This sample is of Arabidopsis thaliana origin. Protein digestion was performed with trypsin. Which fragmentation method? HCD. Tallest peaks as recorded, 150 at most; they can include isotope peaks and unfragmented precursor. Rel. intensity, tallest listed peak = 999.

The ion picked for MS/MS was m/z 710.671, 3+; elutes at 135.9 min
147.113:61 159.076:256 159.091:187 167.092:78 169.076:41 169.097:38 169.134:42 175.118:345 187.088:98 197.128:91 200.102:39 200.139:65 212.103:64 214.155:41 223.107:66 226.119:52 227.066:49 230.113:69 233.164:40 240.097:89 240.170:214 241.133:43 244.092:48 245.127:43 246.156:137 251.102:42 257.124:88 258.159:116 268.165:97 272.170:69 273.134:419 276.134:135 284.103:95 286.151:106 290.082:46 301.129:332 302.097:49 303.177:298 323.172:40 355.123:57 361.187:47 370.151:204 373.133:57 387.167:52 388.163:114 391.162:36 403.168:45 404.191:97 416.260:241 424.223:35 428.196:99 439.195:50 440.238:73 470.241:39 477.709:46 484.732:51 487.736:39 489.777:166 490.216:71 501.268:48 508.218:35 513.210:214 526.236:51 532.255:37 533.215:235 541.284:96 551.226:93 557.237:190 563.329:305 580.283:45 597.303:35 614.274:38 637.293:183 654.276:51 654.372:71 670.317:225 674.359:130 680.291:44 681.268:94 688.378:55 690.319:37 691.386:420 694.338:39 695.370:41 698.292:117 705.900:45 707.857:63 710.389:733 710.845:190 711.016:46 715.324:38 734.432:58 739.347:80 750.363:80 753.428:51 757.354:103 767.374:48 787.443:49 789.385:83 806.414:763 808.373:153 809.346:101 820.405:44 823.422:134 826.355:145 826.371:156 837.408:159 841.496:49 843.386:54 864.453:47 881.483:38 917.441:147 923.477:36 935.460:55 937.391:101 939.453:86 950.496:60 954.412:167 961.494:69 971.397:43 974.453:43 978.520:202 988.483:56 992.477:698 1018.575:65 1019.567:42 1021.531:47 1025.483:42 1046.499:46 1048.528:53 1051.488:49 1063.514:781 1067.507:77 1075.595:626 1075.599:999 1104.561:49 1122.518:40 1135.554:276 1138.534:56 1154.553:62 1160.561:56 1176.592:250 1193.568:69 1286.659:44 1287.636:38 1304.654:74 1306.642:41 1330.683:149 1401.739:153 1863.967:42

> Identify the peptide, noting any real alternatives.
- NWSYFQQLAE(cam)DQFIQR	0.90

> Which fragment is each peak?
1063.514	y8
806.414	y6
992.477	y7
691.386	y5
273.134	a2
175.118	y1
301.129	b2
563.329	y4
303.177	y2
1176.592	y9
416.260	y3
533.215	b4-H2O
370.151	b3-H2O
159.091	imm(W)
954.412	b7
826.355	b6
276.134	internal-FQ
674.359	y5-NH3
698.292	b5
388.163	b3
286.151	y2-NH3
937.391	b7-NH3
404.191	internal-FQQ
284.103	b2-NH3
681.268	b5-NH3
551.226	b4
257.124	internal-QQ
789.385	y6-NH3
1304.654	y10
223.107	internal-SY-CO
707.857	y11-H2O²⁺
355.123	internal-AE(cam)D-H2O
373.133	internal-AE(cam)D
1138.534	b9
439.195	internal-YFQ
302.097	internal-E(cam)D
244.092	internal-DQ
1046.499	y8-NH3
580.283	y9-NH3²⁺
1286.659	y10-H2O
251.102	internal-SY
487.736	y7-H2O²⁺
1287.636	y10-NH3
532.255	y8²⁺
391.162	internal-DQF

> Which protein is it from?
RAF-like serine/threonine-protein kinase 20 (RAF20, Q9SAJ2), residues 821 to 836; the same sequence is also encoded elsewhere (other genes: 3).

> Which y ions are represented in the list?
y1, y2, y3, y4, y5, y6, y7, y8, y9 and y10.

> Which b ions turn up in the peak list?
b2, b3, b4, b5, b6, b7 and b9.

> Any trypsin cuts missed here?
Count: 0.